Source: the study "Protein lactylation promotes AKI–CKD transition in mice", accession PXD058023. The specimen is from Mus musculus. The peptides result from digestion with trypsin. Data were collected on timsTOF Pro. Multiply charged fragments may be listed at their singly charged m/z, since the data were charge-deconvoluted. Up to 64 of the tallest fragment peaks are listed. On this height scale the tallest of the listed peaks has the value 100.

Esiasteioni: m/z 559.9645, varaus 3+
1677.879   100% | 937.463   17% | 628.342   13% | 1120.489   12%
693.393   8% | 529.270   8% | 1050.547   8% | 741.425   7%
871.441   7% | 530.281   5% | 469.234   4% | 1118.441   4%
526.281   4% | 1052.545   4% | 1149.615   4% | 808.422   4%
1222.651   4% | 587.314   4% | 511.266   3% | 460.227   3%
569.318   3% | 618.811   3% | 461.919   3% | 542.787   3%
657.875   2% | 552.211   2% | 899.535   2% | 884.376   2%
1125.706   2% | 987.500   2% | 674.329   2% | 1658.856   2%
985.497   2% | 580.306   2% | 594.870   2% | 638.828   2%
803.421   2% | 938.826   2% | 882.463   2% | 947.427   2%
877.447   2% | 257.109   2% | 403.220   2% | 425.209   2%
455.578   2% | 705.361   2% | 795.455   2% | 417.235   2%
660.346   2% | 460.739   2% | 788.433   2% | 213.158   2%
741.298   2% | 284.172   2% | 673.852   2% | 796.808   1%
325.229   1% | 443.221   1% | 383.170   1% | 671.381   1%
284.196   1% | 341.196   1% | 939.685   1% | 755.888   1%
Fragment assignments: y2 = 284.172 | y3 = 341.196 | y5 = 529.270 | y6 = 628.342 | y7 = 741.425 | y9 = 985.497 | b4 = 580.306 | b5 = 693.393 | b6 = 808.422 | b7 = 937.463 | b7^2+ = 469.234 | b8 = 1050.547 | b9 = 1149.615 | y5-18 = 511.266 | b7-18^2+ = 460.227 | b11-18^2+ = 660.346 | p = 1677.879 | int. TSGH = 383.170
Proposed peptides: {"HK[hydroxyisobutyryl]DIIDELVTSGHK": "85%"}
Calculated monoisotopic mass: 1676.8733 Da
Mass error: -1.0 ppm
Explained intensity: 62%
Backbone bonds with an ion: 8 of 13
Source protein: Dystonin (Dst, Q91ZU6)
Position in protein: 5703-5716
Species: Mus musculus
Precursor neutral mass: 1676.872 Da
Order not shown by the fragments: H1-I4, T10-S11, H13-K14